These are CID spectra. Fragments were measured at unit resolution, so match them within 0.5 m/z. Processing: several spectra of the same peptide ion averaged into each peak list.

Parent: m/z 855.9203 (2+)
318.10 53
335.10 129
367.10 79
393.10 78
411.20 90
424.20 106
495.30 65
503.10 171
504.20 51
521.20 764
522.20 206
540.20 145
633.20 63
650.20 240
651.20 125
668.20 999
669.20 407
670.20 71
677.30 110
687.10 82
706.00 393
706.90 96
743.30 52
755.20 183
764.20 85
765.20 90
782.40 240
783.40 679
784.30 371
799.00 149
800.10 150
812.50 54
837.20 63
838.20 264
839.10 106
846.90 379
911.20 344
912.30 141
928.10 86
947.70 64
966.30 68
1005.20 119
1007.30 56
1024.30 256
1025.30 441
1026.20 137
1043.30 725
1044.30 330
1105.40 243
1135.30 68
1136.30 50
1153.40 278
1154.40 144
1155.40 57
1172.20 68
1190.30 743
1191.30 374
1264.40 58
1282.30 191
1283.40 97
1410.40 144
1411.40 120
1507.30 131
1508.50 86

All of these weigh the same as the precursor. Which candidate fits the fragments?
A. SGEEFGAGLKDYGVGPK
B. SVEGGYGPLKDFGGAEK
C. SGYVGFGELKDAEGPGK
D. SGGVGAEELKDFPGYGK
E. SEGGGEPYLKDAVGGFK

Answer: D
The matched b and y ions number 5 for A, 4 for B, 11 for C, 21 for D and 3 for E.

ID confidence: 99%
Ion assignments: y3 367.10, y4 424.20, y5 521.20, y6 668.20, y8 911.20, y9 1024.30, y10 1153.40, y11 1282.30, y12++ 677.30, y13 1410.40, y13++ 706.00, y14++ 755.20, y16++ 812.50, b8 687.10, b9 800.10, b10 928.10, b11 1043.30, b12 1190.30, b15 1507.30, y5-H2O 503.10, y6-H2O 650.20, y7-H2O 765.20, y9-NH3 1007.30, y10-H2O 1135.30, y11-H2O 1264.40, b7-H2O 540.20, b11-H2O 1025.30, b12-H2O 1172.20, precursor-H2O++ 846.90, y5-H2O iso1 504.20, y5 iso1 522.20, y6-H2O iso1 651.20, y6 iso1 669.20, y8 iso1 912.30, b11-H2O iso1 1026.20, b11 iso1 1044.30, y10 iso1 1154.40, b12 iso1 1191.30, y11 iso1 1283.40, y13 iso1 1411.40, b15 iso1 1508.50